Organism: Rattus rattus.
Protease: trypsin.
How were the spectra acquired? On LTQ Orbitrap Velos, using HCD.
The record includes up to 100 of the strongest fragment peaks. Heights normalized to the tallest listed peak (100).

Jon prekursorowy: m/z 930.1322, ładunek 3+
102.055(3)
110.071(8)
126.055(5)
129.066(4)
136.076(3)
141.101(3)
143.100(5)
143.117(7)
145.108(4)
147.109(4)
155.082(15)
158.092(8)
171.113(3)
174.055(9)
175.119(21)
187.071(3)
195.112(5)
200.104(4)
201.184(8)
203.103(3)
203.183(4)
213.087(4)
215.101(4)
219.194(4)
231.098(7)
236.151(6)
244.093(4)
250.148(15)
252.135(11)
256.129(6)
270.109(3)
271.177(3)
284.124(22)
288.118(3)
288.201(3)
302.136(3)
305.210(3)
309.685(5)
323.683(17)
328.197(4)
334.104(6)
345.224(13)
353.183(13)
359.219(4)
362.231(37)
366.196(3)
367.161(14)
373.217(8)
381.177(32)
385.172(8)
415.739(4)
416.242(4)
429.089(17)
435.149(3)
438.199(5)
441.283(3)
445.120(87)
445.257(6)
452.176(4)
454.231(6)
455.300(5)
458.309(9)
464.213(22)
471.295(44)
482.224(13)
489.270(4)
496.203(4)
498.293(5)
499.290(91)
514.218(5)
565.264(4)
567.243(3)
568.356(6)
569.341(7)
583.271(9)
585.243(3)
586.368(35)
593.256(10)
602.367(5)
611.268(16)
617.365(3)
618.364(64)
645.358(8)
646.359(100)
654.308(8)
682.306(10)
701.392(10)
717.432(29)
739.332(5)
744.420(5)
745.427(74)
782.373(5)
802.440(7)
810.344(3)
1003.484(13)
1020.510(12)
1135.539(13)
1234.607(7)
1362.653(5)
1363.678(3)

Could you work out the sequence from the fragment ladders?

Precursor m/z 930.1322, charge 3+, neutral mass 2787.375 Da.

y series, C-terminal residue first, counted from water plus a proton (19.018):
y1 175.119: +156.101 = R
y2 288.201: +113.082 = L/I
y3 345.224: +57.023 = G
y4 458.309: +113.085 = L/I
y5 586.368: +128.059 = Q
y6 701.392: +115.024 = D
y7 802.440: +101.048 = T
y(n) 1020.510: +218.070 = a mass that would fit A + M(+15.99), or M + S
y(n) 1135.539: +115.029 = D
y(n) 1234.607: +99.068 = V
y(n) 1362.653: +128.046 = a mass that would fit Q, or A + G
Whole peptide (MH+) minus the last y ion: 1425.73 = an unresolved gap

b series | from N-terminus | start H+ (1.007):
b1 362.231: +361.224 = G with the terminal +304.21
b2 499.290: +137.059 = H
b3 646.359: +147.069 = F
b4 745.427: +99.068 = V

The complement of y 1362.653 lies 681.31 from b 745.427: an unresolved gap

That gives [+304.2054]-GHFV[gap 681.31][gap 128.046]VD[gap 218.070]TDQLGLR; these steps do not settle the rest. Mass does not tell L from I, so L stands for either.

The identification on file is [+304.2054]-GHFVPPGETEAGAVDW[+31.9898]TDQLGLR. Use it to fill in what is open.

681.31 Da is PPGETEA, whose residues add up to 681.297.
128.046 Da is GA, whose residues add up to 128.059.
218.070 Da is W[+31.9898], whose residues add up to 218.069.
Whole peptide: calculated 2787.377 Da, measured 2787.375.

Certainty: highly likely
Marked peaks:
mz,ion
102.055,imm(E)
110.071,imm(H)
129.066,AG internal
143.117,AV-28 internal
155.082,PG internal
158.092,y1-17
171.113,AV internal
175.119,y1
187.071,GE internal
195.112,PP internal
200.104,AGA internal
203.103,ET-28 internal
213.087,ET-18 internal
215.101,VD internal
231.098,ET internal
244.093,DQ internal
250.148,b2(2+)
252.135,PPG internal
270.109,GET-18 internal
271.177,y2-17
284.124,PGE internal
288.118,GET internal
288.201,y2
302.136,TEA internal
305.210,intact tag
323.683,b3(2+)
328.197,y3-17
334.104,DW[+31.9898] internal
345.224,y3
362.231,b1
373.217,b4(2+)
381.177,PPGE internal
385.172,PGET internal
435.149,DW[+31.9898]T internal
441.283,y4-17
458.309,y4
471.295,a2
482.224,PPGET internal
499.290,b2
514.218,PGETE internal
569.341,y5-17
585.243,PGETEA internal
586.368,y5
611.268,PPGETE internal
618.364,a3
646.359,b3
701.392,y6
717.432,a4
745.427,b4
802.440,y7
1003.484,y8-17
1020.510,y8
1135.539,y9
1234.607,y10
1362.653,y12
1363.678,y12+i